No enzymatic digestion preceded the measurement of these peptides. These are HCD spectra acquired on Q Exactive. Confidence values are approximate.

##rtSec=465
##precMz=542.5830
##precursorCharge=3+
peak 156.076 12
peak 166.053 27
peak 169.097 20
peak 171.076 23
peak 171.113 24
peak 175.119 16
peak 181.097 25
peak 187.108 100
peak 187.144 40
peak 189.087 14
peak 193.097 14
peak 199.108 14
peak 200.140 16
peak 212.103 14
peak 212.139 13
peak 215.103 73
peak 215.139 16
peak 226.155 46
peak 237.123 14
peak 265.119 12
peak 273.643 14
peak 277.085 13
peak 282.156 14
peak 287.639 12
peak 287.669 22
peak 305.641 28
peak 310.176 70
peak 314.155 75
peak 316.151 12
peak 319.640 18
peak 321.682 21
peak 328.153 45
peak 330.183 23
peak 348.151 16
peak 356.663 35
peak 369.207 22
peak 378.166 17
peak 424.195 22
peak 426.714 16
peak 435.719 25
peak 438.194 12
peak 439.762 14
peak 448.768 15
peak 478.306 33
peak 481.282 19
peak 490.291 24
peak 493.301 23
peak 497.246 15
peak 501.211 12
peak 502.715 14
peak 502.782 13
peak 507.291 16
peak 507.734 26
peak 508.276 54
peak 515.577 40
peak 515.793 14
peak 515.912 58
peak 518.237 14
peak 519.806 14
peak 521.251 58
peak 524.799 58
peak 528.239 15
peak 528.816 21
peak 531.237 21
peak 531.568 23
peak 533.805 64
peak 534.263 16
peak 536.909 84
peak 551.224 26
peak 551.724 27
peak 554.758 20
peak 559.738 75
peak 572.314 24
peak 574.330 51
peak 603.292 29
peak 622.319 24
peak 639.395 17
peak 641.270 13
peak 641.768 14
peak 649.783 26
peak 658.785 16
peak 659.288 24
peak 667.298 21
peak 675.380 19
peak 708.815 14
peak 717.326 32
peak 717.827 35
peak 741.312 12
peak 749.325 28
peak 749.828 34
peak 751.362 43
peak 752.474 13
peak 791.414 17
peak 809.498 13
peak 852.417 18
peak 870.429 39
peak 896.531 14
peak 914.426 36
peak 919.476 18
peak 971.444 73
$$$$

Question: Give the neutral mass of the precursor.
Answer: The calculation (m/z − 1.00728) × 3 returns 1624.727 Da.

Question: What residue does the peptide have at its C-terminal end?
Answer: Lysine [K].

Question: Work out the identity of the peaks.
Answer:
- 310.176: y2+ +YK
- 508.276: y4+ +PT
- 622.319: y5+ +N
- 751.362: y6+ +E
- 914.426: y7+ +Y
- 971.444: y8+ +G
- 554.758: y9++ +H
- 749.325: y12++ +M(ox)QN
- 518.237: b4+
- 328.153: b5++ +H
- 356.663: b6++ +G
- 438.194: b7++ +Y
- 502.715: b8++ +E
- 559.738: b9++ +N
- 658.785: b11++ +PT
- 667.298: y11-NH3++
- 717.326: y12-CH4SO++
- 212.139: b2-CH4SO+
- 501.211: b4-NH3+
- 319.640: b5-NH3++
- 348.151: b6-NH3++
- 551.224: b9-NH3++
- 649.783: b11-H2O++
- 521.251: prec-CH4SO+++
- 536.909: prec-NH3+++
- 551.724: b9-NH3++ 13C
- 659.288: b11++ 13C
- 717.827: y12-CH4SO++ 13C
- 749.828: y12++ 13C

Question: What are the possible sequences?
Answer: KM(ox)QNHGYENPTYK
Chance of being right: 99%

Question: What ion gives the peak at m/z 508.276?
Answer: m/z 508.276 represents y4+, namely the last 4 residues (PTYK), charge 1+.

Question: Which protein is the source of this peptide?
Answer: Amyloid beta precursor like protein 2 (APLP2, Q06481), residues 744 to 756.